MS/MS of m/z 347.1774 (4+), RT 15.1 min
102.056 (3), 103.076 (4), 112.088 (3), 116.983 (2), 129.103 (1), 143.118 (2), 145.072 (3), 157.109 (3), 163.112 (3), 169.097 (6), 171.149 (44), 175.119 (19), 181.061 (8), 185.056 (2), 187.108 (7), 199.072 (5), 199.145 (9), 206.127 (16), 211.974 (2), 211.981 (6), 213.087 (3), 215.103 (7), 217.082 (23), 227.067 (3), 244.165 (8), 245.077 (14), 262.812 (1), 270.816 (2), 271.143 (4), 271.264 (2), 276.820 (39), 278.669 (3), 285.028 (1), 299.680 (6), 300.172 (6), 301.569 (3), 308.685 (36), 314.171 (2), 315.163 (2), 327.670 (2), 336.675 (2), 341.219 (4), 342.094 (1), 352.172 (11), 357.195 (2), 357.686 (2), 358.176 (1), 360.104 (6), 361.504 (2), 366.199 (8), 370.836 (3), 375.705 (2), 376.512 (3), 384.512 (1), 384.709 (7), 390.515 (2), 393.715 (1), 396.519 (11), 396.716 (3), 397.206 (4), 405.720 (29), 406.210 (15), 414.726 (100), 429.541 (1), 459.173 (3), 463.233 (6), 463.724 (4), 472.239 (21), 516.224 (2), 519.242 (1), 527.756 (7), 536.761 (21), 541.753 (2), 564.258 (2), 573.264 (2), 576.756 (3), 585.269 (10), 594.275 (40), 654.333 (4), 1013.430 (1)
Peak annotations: 102.056 imm(E) | 112.088 imm(R-NH3) | 157.109 y1-H2O | 163.112 y3(3+) | 171.149 a2 | 175.119 y1 | 187.108 internal VD-CO | 199.145 b2 | 206.127 y4(3+) | 213.087 internal DP | 215.103 internal VD | 217.082 internal DE-CO | 227.067 internal DE-H2O | 244.165 y3(2+) | 245.077 internal DE | 276.820 y6(3+) | 299.680 y4-H2O(2+) | 300.172 y4-NH3(2+) | 308.685 y4(2+) | 314.171 b3 | 315.163 y7(3+) | 342.094 internal DED-H2O | 357.195 y5-H2O(2+) | 357.686 y5-NH3(2+) | 358.176 y8(3+) | 360.104 internal DED | 366.199 y5(2+) | 396.519 y9(3+) | 405.720 y6-H2O(2+) | 406.210 y6-NH3(2+) | 414.726 y6(2+) | 429.541 y10(3+) | 459.173 internal VDED | 463.233 y7-H2O(2+) | 463.724 y7-NH3(2+) | 472.239 y7(2+) | 527.756 y8-H2O(2+) | 536.761 y8(2+) | 585.269 y9-H2O(2+) | 594.275 y9(2+) | 654.333 internal PDERR
ID: VVDEDPDERRR
Chance of being right: 99%
Elemental formula: C55H92N20O22 | Calculated monoisotopic mass: 1384.6695 Da | Precursor mass error: +7.9 ppm | Explained intensity: 82% | Backbone bonds with an ion: 9 of 10 | From protein: Cyclic AMP-responsive element-binding protein 5 (CREB5, Q02930) | Location: 369-379 | Protein's organism: Homo sapiens

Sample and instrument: Species: Homo sapiens. The sample: strain: U2OS; material: cells; method: Q Exactive HF; fraction: F0. The digestion used trypsin. Dissociation method: HCD.